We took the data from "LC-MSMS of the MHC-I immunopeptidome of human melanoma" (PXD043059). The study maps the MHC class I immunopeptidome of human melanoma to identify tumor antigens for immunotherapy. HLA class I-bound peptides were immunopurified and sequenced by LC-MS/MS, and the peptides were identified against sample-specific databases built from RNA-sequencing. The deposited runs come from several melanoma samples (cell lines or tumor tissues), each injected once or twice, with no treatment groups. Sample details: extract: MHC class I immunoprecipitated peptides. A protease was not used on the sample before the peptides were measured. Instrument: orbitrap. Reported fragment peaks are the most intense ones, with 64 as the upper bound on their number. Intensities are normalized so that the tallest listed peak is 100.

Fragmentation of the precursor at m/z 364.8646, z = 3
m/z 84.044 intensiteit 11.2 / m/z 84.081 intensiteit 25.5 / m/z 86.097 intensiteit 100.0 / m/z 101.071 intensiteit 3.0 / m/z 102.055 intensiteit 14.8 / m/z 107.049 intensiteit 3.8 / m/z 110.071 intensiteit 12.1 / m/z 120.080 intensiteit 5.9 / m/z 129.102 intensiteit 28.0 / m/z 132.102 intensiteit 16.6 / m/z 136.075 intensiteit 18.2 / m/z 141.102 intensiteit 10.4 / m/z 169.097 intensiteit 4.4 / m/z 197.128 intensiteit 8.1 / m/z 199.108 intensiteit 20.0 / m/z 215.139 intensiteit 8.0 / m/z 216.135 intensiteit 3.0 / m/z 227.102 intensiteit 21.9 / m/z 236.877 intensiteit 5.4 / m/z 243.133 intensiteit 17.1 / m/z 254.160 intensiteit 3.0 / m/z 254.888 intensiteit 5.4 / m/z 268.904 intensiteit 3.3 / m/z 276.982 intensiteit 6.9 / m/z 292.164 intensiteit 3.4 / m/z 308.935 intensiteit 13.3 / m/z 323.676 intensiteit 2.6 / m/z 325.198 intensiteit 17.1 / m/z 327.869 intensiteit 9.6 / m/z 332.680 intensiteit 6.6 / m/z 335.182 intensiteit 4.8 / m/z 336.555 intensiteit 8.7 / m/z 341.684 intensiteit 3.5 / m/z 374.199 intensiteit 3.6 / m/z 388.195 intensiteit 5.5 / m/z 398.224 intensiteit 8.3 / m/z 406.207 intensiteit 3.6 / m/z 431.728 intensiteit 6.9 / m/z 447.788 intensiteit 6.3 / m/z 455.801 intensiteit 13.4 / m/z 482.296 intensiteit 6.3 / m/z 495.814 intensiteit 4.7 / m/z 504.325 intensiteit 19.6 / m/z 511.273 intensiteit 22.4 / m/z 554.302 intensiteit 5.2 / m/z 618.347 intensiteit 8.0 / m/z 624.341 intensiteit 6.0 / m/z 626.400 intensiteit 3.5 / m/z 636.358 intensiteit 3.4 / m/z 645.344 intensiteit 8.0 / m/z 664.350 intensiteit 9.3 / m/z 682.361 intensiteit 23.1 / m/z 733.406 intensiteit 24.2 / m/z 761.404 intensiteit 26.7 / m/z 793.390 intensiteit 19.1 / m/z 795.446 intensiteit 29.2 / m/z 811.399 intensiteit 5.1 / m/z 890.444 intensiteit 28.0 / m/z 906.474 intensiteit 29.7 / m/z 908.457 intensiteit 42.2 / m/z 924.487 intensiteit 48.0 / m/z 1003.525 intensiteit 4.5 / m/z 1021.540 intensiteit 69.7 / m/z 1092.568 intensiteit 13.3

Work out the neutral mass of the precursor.
1091.572 Da, obtained as 3 × (m/z − 1.00728).

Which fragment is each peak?
132.102 [y1], 554.302 [y4], 682.361 [y5], 341.684 [y5(2+)], 795.446 [y6], 398.224 [y6(2+)], 924.487 [y7], 1021.540 [y8], 511.273 [y8(2+)], 169.097 [b2], 243.133 [y2-H2O], 664.350 [y5-H2O], 332.680 [y5-H2O(2+)], 906.474 [y7-H2O], 1003.525 [y8-H2O], 141.102 [a2], 199.108 [internal PE-CO], 227.102 [internal PE], 624.341 [internal PELQR], 761.404 [internal PELQRH], 84.044 [imm. E-H2O], 86.097 [imm. L/I], 101.071 [imm. Q], 102.055 [imm. E], 110.071 [imm. H]

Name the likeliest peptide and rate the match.
APELQRHEL (99%)

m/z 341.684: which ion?
That peak, m/z 341.684, is y5(2+): the last 5 residues (QRHEL), charge 2+.